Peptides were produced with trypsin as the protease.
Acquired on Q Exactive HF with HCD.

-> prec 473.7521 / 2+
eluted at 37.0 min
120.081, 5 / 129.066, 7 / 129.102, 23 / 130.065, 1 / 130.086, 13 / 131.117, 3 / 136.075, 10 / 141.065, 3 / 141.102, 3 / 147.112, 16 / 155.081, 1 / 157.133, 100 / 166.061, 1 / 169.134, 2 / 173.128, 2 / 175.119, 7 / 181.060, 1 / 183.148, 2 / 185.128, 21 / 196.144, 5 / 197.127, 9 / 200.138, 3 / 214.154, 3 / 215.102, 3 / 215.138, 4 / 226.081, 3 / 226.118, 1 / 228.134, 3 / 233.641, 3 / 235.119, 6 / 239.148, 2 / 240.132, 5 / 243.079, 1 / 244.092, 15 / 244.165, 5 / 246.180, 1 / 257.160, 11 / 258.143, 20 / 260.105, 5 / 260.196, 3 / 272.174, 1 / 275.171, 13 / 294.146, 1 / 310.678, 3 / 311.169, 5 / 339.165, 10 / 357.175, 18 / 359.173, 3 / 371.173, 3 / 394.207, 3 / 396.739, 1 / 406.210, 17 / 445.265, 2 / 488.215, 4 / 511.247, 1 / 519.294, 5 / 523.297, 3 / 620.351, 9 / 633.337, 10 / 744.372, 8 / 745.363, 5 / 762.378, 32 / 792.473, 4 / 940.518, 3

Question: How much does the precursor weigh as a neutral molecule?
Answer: It comes to 945.490 Da, via (m/z − 1.00728) × 2.

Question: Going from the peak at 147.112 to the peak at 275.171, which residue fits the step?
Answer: The residue matching the gap of 128.059 is glutamine (Q), residue mass 128.059.

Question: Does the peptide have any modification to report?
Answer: Negative.

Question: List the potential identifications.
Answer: AIENLMQK
Est. probability: 99%
Other possibilities: none

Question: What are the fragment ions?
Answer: 147.112 -> y1, 275.171 -> y2, 406.210 -> y3, 519.294 -> y4, 633.337 -> y5, 762.378 -> y6, 185.128 -> b2, 129.102 -> y1-H2O, 130.086 -> y1-NH3, 257.160 -> y2-H2O, 258.143 -> y2-NH3, 744.372 -> y6-H2O, 157.133 -> a2, 200.138 -> int. NL-CO, 226.081 -> int. EN-H2O, 228.134 -> int. NL, 244.092 -> int. EN, 260.105 -> int. MQ, 339.165 -> int. IEN-H2O, 357.175 -> int. IEN, 359.173 -> int. NLM, 488.215 -> int. ENLM

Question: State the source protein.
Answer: Zinc-regulated GTPase metalloprotein activator 1 (Zng1, Q8VEH6), residues 117 to 124.